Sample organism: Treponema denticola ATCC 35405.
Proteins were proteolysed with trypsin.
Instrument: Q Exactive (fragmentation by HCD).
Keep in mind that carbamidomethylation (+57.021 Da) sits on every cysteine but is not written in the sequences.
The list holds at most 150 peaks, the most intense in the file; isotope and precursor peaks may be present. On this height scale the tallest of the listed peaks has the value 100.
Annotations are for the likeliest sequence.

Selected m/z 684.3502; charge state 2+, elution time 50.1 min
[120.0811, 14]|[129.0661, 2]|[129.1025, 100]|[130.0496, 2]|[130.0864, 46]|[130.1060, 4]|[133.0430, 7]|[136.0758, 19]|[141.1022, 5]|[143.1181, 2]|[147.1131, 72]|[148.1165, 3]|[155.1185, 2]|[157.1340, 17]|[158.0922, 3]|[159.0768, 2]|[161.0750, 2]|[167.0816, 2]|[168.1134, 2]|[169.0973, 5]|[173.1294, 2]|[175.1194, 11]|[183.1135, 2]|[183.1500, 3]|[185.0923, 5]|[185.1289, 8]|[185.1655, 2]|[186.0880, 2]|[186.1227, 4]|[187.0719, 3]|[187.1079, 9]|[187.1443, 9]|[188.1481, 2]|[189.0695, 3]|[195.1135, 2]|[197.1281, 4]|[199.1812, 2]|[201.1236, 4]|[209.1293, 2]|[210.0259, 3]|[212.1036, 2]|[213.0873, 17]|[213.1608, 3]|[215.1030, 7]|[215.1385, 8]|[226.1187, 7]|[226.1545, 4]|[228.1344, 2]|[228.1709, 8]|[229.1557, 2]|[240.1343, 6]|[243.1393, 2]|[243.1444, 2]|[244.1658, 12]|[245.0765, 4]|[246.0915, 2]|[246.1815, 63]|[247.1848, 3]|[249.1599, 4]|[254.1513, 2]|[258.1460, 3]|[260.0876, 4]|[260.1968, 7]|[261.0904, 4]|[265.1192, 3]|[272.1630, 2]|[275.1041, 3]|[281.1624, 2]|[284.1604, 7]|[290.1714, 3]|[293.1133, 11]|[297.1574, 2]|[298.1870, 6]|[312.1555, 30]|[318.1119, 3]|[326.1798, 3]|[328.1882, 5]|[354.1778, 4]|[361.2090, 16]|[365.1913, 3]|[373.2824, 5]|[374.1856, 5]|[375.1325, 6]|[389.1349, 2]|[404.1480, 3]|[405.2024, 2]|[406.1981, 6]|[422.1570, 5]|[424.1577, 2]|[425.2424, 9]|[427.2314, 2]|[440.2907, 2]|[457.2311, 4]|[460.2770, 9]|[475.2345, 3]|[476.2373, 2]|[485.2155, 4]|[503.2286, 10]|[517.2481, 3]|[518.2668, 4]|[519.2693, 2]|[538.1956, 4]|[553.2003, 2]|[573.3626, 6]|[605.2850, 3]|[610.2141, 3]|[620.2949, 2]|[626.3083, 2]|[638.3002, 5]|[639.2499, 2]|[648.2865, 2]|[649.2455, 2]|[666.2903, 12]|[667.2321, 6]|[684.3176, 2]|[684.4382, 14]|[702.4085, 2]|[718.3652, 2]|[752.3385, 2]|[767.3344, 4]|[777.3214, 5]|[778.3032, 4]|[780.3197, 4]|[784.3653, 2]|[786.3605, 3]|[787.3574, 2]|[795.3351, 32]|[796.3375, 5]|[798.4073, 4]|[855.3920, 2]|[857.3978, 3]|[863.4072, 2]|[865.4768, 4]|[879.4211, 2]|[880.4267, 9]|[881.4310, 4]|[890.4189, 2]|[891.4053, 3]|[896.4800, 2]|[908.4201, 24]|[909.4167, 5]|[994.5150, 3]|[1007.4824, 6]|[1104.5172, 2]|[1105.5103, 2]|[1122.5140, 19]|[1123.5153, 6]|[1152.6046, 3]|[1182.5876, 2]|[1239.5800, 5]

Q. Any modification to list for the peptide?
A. No, nothing to report.

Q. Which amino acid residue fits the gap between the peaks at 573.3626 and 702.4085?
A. They sit 129.0459 apart, and that matches glutamate (E) (residue mass 129.0426).

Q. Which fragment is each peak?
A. y1 at 147.1131 | y2 at 246.1815 | y3 at 361.2090 | y4 at 460.2770 | y5 at 573.3626 | y6 at 702.4085 | y7 at 865.4768 | y8 at 994.5150 | y10 at 1182.5876 | y11 at 1239.5800 | y11 2+ at 620.2949 | b2 at 186.1227 | b3 at 243.1444 | b4 at 374.1856 | b5 at 503.2286 | b6 at 666.2903 | b7 at 795.3351 | b8 at 908.4201 | b9 at 1007.4824 | b10 at 1122.5140 | y1-H2O at 129.1025 | y1-NH3 at 130.0864 | y2-H2O at 228.1709 | y2-NH3 at 229.1557 | b2-H2O at 168.1134 | b2-NH3 at 169.0973 | b3-NH3 at 226.1187 | b5-H2O at 485.2155 | b6-H2O at 648.2865 | b7-H2O at 777.3214 | b7-NH3 at 778.3032 | b8-H2O at 890.4189 | b8-NH3 at 891.4053 | b10-H2O at 1104.5172 | a5 at 475.2345 | a6 at 638.3002 | a8 at 880.4267 | internal-GM-CO at 161.0750 | internal-IV-CO at 185.1655 | internal-VD-CO at 187.1079 | internal-GM at 189.0695 | internal-IV at 213.1608 | internal-VD at 215.1030 | internal-GGM at 246.0915 | internal-ME at 261.0904 | internal-EY-CO at 265.1192 | internal-EY-H2O at 275.1041 | internal-EY at 293.1133 | internal-GME at 318.1119 | internal-IVD at 328.1882 | internal-GGME at 375.1325 | internal-EYE-H2O at 404.1480 | internal-YEI at 406.1981 | internal-EYE at 422.1570 | internal-EIVD at 457.2311 | internal-MEYE at 553.2003 | imm(Y) at 136.0758 | y1-H2O M+1 at 130.1060 | y1 M+1 at 148.1165 | y2 M+1 at 247.1848 | b7 M+1 at 796.3375 | a8 M+1 at 881.4310 | b8 M+1 at 909.4167 | b10 M+1 at 1123.5153

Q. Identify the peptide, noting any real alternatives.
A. KGGMEYEIVDVK [0.99]

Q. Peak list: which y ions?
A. y1, y2, y3, y4, y5, y6, y7, y8, y10 and y11.

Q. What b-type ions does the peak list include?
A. b2, b3, b4, b5, b6, b7, b8, b9 and b10.